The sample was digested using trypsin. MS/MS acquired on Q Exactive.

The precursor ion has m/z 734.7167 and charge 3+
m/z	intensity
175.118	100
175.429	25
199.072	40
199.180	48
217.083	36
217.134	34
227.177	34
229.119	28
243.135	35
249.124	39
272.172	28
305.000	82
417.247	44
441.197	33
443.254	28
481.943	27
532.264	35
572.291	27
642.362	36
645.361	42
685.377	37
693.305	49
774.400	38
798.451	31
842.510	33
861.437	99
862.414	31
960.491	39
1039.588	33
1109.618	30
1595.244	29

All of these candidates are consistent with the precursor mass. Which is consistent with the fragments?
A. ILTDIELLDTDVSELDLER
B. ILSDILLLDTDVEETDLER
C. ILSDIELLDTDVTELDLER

Answer: A

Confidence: 0.99
What each peak is:
y1: 175.118
int. TD-H2O: 199.072
a2: 199.180
int. TD: 217.083
b2: 227.177
int. DI: 229.119
int. IE: 243.135
y3: 417.247
b4: 443.254
y4: 532.264
y5: 645.361
b6: 685.377
y6: 774.400
b7: 798.451
y7: 861.437
y8: 960.491
b10-H2O: 1109.618